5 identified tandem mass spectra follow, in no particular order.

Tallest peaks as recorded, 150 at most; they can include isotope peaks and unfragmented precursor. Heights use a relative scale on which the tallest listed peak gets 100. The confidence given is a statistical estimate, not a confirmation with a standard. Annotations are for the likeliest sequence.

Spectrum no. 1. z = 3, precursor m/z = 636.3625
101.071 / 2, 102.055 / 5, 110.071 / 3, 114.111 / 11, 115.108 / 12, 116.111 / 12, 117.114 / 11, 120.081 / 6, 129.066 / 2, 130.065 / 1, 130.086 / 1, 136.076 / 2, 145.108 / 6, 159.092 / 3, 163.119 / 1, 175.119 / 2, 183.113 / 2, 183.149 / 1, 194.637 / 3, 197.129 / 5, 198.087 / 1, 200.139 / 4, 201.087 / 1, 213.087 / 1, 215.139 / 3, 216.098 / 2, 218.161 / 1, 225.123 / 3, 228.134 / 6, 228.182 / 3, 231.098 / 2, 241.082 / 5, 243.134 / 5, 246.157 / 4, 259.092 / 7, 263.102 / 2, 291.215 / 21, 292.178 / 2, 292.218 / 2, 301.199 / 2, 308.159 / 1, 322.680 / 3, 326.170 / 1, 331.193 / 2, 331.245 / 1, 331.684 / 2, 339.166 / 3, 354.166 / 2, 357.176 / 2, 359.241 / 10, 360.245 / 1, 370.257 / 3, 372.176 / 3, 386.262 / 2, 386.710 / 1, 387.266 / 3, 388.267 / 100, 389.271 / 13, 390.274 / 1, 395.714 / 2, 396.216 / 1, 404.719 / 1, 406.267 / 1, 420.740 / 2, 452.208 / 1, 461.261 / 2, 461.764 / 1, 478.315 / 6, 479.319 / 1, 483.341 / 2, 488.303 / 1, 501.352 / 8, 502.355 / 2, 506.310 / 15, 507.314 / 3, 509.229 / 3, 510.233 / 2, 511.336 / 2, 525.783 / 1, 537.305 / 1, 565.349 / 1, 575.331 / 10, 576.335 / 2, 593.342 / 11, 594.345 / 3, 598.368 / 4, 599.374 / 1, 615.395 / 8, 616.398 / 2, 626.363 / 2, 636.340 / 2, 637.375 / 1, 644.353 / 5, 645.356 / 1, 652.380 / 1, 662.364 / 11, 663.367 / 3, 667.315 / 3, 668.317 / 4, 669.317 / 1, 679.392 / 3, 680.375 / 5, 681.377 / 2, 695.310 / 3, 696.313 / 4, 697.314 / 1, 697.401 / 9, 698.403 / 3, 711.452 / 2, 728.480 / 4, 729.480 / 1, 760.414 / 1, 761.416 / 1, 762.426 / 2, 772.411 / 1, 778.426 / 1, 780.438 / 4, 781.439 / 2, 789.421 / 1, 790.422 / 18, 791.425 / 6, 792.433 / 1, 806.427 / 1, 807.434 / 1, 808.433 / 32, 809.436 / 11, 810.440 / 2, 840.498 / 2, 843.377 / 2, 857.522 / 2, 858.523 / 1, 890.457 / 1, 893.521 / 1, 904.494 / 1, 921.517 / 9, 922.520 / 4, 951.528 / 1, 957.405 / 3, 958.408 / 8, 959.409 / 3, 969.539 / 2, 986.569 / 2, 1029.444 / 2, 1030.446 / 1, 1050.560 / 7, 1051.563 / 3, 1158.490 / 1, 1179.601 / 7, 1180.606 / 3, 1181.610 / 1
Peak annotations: y2 (388.267) | b6 (808.433) | y1 (291.215) | b6-H2O (790.422) | b3 (506.310) | y2 isotope (389.271) | reporter (116.111) | reporter (115.108) | reporter (117.114) | reporter (114.111) | b6 isotope (809.436) | b4 (593.342) | b5-H2O (662.364) | b4-H2O (575.331) | b2 (359.241) | b7 (921.517) | y4 (615.395) | y3 (501.352) | b8 (1050.560) | internal-EE (259.092) | b9 (1179.601) | a3 (478.315) | b6-H2O isotope (791.425) | internal-LN (228.134) | imm. F (120.081) | whole tag (145.108) | internal-IE (243.134) | imm. E (102.055) | b5 (680.375) | internal-EE-H2O (241.082) | a6 (780.438) | b7 isotope (922.520) | y4-NH3 (598.368) | b1 (246.157) | y5 (728.480) | internal-LN-CO (200.139) | internal-IE-CO (215.139) | b9 isotope (1180.606) | b3 isotope (507.314) | b5-H2O isotope (663.367) | b8 isotope (1051.563) | internal-ELN-H2O (339.166) | y2-H2O (370.257) | internal-IEE (372.176) | b4 isotope (594.345) | y2 2+ (194.637) | internal-IE-H2O (225.123) | y6 (857.522) | y4 isotope (616.398) | b4-H2O isotope (576.335) | y1 isotope (292.218) | y5-NH3 (711.452) | imm. Q (101.071) | internal-EE-CO (231.098) | b6 2nd isotope (810.440) | b5 isotope (681.377) | y6-NH3 (840.498) | internal-ELN (357.176) | internal-IEE-H2O (354.166) | y3 isotope (502.355) | internal-SQ (216.098) | y7 (986.569) | y7-NH3 (969.539) | a6 isotope (781.439) | y3-H2O (483.341) | a1 (218.161) | internal-SQ-H2O (198.087) | a4 (565.349) | b7-NH3 (904.494) | y5 isotope (729.480) | b2 isotope (360.245) | a2 (331.245) | a3 isotope (479.319) | y4-NH3 isotope (599.374) | y6 isotope (858.523) | a5 (652.380) | b6-H2O 2nd isotope (792.433) | y2 2nd isotope (390.274) | b9 2nd isotope (1181.610) | a7 (893.521) | b3-H2O (488.303)
Assignment: [iTRAQ4plex]-TLFSSQIEELNLPK[iTRAQ4plex]
Certainty: firm, 99%
Theoretical neutral mass: 1906.0655 Da | Precursor mass error: +0.1 ppm | Bond coverage: 13 of 13 | Protein: Serine (or cysteine) peptidase inhibitor, clade A, member 3K (Serpina3k, A0A0R4J0I1) | Precursor neutral mass: 1906.066 Da

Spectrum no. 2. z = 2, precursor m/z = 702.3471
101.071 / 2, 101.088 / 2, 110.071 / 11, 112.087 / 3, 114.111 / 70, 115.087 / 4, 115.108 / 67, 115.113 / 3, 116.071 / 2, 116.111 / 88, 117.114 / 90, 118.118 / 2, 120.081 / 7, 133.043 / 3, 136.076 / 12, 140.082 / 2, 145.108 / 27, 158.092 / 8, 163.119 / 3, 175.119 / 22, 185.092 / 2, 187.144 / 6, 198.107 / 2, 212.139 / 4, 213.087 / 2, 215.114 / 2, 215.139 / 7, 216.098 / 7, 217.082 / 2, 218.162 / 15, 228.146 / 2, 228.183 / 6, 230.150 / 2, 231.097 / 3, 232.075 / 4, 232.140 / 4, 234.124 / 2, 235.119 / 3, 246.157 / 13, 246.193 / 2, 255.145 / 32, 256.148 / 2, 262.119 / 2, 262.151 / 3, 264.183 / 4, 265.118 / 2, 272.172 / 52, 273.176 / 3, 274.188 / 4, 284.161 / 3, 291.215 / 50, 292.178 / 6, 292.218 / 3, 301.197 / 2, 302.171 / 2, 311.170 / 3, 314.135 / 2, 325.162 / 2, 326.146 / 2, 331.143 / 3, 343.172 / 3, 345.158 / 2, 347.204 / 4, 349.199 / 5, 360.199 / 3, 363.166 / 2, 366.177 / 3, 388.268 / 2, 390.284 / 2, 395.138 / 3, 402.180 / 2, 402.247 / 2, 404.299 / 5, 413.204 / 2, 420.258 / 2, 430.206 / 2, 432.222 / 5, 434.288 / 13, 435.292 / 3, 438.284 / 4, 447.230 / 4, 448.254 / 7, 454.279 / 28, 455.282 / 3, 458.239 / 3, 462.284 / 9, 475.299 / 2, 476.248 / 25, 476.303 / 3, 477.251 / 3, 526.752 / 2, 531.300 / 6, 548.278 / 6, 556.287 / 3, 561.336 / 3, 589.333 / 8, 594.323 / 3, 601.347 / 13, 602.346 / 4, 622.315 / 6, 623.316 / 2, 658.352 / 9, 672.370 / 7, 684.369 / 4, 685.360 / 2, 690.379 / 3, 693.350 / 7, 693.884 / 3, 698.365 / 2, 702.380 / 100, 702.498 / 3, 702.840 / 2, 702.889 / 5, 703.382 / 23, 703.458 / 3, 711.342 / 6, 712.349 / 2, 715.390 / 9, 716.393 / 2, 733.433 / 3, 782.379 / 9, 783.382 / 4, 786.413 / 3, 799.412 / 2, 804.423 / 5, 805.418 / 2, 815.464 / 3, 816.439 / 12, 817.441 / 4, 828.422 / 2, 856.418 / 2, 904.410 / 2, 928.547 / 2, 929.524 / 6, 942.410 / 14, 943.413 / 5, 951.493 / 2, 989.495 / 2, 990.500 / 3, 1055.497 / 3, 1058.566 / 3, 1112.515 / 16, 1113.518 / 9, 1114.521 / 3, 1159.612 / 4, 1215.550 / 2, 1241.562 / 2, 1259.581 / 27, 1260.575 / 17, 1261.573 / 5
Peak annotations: reporter (117.114) | reporter (116.111) | reporter (114.111) | reporter (115.108) | whole tag (145.108) | y1 (175.119) | y10 (1112.515) | y8 (942.410) | a3 (434.288) | imm. Y (136.076) | y10 isotope (1113.518) | b3 (462.284) | y7 (782.379) | y1-NH3 (158.092) | b5 (693.350) | imm. F (120.081) | b4 (622.315) | y5 (548.278) | y6 (711.342) | b1 (292.178) | y8 isotope (943.413) | b2 (349.199) | y4 (447.230) | y2 (232.140) | y7 isotope (783.382) | a1 (264.183) | internal-C[Carbamidomethyl]AY (395.138) | reporter (115.113) | a4 (594.323) | y9 (1055.497) | imm. C(cam) (133.043) | internal-GLC[Carbamidomethyl] (331.143) | y3-NH3 (343.172) | a3 isotope (435.292) | imm. R-NH3 (112.087) | y10 2nd isotope (1114.521) | y3 (360.199) | b6 (856.418) | reporter isotope (118.118) | y2-NH3 (215.114) | b4 isotope (623.316) | y4-NH3 (430.206) | imm. Q (101.071) | internal-LC[Carbamidomethyl]A (345.158) | internal-GLC[Carbamidomethyl]A (402.180) | y6 isotope (712.349) | a6 (828.422)
Assignment: [iTRAQ4plex]-FGLC[Carbamidomethyl]AYTSQGR
Certainty: firm, 99%
Theoretical neutral mass: 1402.6785 Da | Precursor mass error: +0.8 ppm | Bond coverage: 10 of 10 | Protein: Valine--tRNA ligase (Vars1, Q9Z1Q9) | Precursor neutral mass: 1402.680 Da

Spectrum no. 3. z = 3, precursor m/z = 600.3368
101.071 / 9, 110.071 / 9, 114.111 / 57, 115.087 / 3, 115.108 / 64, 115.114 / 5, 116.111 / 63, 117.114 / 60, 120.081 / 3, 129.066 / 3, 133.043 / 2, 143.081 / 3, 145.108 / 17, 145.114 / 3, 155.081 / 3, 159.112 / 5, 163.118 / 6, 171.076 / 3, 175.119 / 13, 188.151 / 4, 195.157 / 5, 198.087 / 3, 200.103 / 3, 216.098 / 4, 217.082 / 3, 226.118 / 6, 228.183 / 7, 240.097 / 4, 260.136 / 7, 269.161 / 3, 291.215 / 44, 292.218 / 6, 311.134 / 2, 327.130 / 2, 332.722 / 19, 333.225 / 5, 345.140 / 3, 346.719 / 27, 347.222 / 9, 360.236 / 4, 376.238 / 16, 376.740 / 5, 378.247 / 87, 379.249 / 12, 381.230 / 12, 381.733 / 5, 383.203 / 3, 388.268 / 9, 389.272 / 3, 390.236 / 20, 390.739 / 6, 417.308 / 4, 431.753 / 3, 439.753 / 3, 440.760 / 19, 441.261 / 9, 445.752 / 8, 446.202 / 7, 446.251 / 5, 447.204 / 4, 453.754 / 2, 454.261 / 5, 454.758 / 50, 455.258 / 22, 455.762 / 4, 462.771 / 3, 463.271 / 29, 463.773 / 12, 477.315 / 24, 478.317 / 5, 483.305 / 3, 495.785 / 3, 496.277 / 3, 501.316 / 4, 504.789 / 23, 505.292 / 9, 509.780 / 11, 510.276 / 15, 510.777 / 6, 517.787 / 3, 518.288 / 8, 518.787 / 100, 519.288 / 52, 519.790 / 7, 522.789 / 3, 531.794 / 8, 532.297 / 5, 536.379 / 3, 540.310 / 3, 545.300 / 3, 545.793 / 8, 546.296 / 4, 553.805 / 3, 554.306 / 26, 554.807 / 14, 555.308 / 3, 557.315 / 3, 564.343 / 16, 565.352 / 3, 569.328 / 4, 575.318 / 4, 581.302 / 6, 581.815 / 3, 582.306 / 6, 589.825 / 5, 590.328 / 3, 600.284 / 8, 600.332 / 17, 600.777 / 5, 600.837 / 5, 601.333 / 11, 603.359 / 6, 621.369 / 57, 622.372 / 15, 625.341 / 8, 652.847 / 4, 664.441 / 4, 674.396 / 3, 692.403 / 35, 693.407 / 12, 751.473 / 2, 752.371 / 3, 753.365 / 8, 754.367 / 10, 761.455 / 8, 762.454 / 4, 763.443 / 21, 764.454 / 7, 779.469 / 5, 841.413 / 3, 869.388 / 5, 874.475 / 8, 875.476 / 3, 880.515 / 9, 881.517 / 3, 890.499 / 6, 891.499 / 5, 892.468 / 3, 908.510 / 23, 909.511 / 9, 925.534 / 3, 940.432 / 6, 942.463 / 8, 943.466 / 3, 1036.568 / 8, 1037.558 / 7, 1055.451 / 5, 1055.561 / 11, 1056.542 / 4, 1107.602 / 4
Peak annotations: b6 2+ (518.787) | y2 (378.247) | reporter (115.108) | reporter (116.111) | reporter (117.114) | reporter (114.111) | y5 (621.369) | b6 2+ isotope (519.288) | b5 2+ (454.758) | y1 (291.215) | y6 (692.403) | b3 2+ (346.719) | b7 2+ (554.306) | y3 (477.315) | b5 (908.510) | b5 2+ isotope (455.258) | y7 (763.443) | b4 2+ (390.236) | whole tag (145.108) | y4 (564.343) | y5 isotope (622.372) | b6-NH3 2+ (510.276) | b7 2+ isotope (554.807) | y2 isotope (379.249) | b4-H2O 2+ (381.230) | y6 isotope (693.407) | b6-H2O 2+ (509.780) | a5 (880.515) | imm. Q (101.071) | b3 2+ isotope (347.222) | b5 isotope (909.511) | b7-NH3 2+ (545.793) | b4-H2O (761.455) | y8-NH3 (874.475) | b5-H2O 2+ (445.752) | b6 (1036.568) | b6 2+ 2nd isotope (519.790) | b5-H2O (890.499) | b4 2+ isotope (390.739) | y5-H2O (603.359) | b6-NH3 2+ isotope (510.777) | y1 isotope (292.218) | y3 isotope (478.317) | b4 (779.469) | b8 2+ (589.825) | b4-H2O 2+ isotope (381.733) | reporter (115.114) | b5-H2O isotope (891.499) | b5-H2O 2+ isotope (446.251) | b7-NH3 2+ isotope (546.296) | y2-H2O (360.236) | b1 (417.308) | a3 (664.441) | b7 (1107.602) | b5 2+ 2nd isotope (455.762) | b10-H2O 2+ (652.847) | b4-H2O isotope (762.454) | internal-QS (216.098) | internal-QA (200.103) | a5 isotope (881.517) | b7-H2O 2+ (545.300) | y6-H2O (674.396) | internal-AG (129.066) | internal-QSE (345.140) | imm. F (120.081) | internal-AA (143.081) | b7 2+ 2nd isotope (555.308) | internal-AA-CO (115.087) | internal-SE (217.082) | internal-QS-H2O (198.087) | b8 2+ isotope (590.328) | y8-NH3 isotope (875.476) | a2 (536.379) | a4 (751.473) | internal-QSE-H2O (327.130)
Assignment: [iTRAQ4plex]-K[iTRAQ4plex]FQSEQAAGSVSK[iTRAQ4plex]
Certainty: firm, 99%
Theoretical neutral mass: 1797.9950 Da | Precursor mass error: -3.6 ppm | Bond coverage: 11 of 12 | Protein: Mitochondrial fission 1 protein (Fis1, Q9CQ92) | Precursor neutral mass: 1797.989 Da

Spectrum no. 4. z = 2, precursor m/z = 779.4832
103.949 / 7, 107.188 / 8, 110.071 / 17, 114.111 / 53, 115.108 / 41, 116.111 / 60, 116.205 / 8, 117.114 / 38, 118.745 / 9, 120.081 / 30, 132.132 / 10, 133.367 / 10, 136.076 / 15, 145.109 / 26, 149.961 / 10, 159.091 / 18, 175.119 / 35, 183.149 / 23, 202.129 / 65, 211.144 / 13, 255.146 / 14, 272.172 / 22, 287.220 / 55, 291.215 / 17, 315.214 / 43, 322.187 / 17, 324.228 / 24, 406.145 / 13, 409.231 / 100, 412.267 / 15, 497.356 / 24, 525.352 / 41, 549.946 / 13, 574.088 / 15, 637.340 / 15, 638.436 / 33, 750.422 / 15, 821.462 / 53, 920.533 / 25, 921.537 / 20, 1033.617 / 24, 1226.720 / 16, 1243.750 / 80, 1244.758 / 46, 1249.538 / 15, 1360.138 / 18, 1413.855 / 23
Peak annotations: y3 (409.231) | y11 (1243.750) | b1 (202.129) | reporter (116.111) | a2 (287.220) | y7 (821.462) | reporter (114.111) | y11 isotope (1244.758) | b2 (315.214) | reporter (115.108) | b4 (525.352) | reporter (117.114) | y1 (175.119) | b5 (638.436) | whole tag (145.109) | y8 (920.533) | y9 (1033.617) | a4 (497.356) | internal-LPL (324.228) | internal-LP-CO (183.149) | y2 (272.172) | y8 isotope (921.537) | imm. H (110.071) | y11-NH3 (1226.720) | y6 (750.422) | y5 (637.340) | b3 (412.267) | y2-NH3 (255.146) | internal-LP (211.144)
Assignment: [iTRAQ4plex]-GLPLLVALLDHPR
Certainty: firm, 99%
Theoretical neutral mass: 1556.9524 Da | Precursor mass error: -0.4 ppm | Bond coverage: 11 of 12 | Protein: Splicing regulator ARVCF (Arvcf, P98203) | Precursor neutral mass: 1556.952 Da

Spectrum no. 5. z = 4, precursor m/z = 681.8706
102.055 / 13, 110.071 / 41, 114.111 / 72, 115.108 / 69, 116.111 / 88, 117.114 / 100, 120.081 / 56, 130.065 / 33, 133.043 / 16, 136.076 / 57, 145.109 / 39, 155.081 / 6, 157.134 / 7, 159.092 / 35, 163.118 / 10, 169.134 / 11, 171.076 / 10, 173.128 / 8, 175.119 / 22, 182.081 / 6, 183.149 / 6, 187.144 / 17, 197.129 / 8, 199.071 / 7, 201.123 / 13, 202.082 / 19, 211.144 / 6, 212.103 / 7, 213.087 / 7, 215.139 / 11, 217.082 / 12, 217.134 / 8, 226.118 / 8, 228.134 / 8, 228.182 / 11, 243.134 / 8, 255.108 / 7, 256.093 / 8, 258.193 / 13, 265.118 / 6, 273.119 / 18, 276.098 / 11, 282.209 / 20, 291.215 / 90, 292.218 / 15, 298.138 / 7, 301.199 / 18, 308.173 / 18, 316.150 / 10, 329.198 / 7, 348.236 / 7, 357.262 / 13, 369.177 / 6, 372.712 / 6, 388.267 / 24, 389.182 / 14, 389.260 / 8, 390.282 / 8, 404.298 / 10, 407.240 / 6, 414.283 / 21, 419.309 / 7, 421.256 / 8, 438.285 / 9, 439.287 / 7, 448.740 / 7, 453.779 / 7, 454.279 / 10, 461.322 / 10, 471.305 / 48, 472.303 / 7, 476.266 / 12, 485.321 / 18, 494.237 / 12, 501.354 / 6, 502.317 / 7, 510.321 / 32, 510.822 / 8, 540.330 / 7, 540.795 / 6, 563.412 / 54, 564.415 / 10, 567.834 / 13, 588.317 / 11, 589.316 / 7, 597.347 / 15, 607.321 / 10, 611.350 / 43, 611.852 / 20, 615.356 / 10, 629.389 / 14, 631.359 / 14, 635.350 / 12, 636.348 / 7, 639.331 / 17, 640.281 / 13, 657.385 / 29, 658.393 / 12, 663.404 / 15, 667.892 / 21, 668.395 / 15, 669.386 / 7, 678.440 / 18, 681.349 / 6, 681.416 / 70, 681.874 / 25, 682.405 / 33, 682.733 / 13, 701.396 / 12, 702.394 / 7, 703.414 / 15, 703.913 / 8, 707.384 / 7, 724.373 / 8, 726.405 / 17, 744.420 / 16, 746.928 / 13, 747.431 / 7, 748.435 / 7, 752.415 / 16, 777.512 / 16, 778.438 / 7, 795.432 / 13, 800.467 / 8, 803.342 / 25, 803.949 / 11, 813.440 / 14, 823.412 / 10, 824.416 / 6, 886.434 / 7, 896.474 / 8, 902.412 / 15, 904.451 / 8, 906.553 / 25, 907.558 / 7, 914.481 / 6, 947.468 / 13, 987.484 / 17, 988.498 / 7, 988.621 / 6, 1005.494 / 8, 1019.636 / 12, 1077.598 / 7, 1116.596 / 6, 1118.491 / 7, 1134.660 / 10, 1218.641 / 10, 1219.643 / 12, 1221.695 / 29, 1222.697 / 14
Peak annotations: reporter (117.114) | y1 (291.215) | reporter (116.111) | reporter (114.111) | reporter (115.108) | y2 (563.412) | b3 (471.305) | y8 2+ (611.350) | whole tag (145.109) | imm. W (159.092) | y6 2+ (510.321) | y8 (1221.695) | b4 (657.385) | parent 4+ (681.874) | y5 (906.553) | y9 2+ (667.892) | y2 2+ (282.209) | y8 2+ isotope (611.852) | y3 (678.440) | internal-NSA (273.119) | b5-H2O (726.405) | b7-H2O (987.484) | b5 (744.420) | y4 (777.512) | imm. C(cam) (133.043) | y10 2+ (703.414) | y1 isotope (292.218) | y9 2+ isotope (668.395) | a4 (629.389) | y8 isotope (1222.697) | imm. E (102.055) | b1 (258.193) | y12-NH3 2+ (795.432) | y11 2+ (746.928) | b2 (357.262) | y7 2+ (567.834) | b4 isotope (658.393) | y6 (1019.636) | y12 2+ (803.949) | y7 (1134.660) | internal-ISD (316.150) | y2 isotope (564.415) | b3-NH3 (454.279) | y4 2+ (389.260) | y6 2+ isotope (510.822) | b7 (1005.494) | y10 2+ isotope (703.913) | b6 (904.451) | y5 2+ (453.779) | y11 2+ isotope (747.431) | internal-ISD-H2O (298.138) | y5 isotope (907.558) | internal-NSA-H2O (255.108) | b6-H2O (886.434)
Assignment: [iTRAQ4plex]-LVNWSC[Carbamidomethyl]TLNSAISDIEVDK[iTRAQ4plex]K[iTRAQ4plex]
Certainty: firm, 99%
Theoretical neutral mass: 2723.4529 Da | Precursor mass error: +0.1 ppm | Bond coverage: 19 of 19 | Protein: Valine--tRNA ligase (Vars1, Q9Z1Q9) | Precursor neutral mass: 2723.453 Da

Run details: Derived from Mus musculus. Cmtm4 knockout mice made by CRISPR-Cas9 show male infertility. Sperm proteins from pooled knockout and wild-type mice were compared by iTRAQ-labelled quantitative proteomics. Sample details: material: sperm; itraq mix: Cmtm4 knockout and wild type. Peptides were produced with trypsin as the protease. Instrument used: Q Exactive.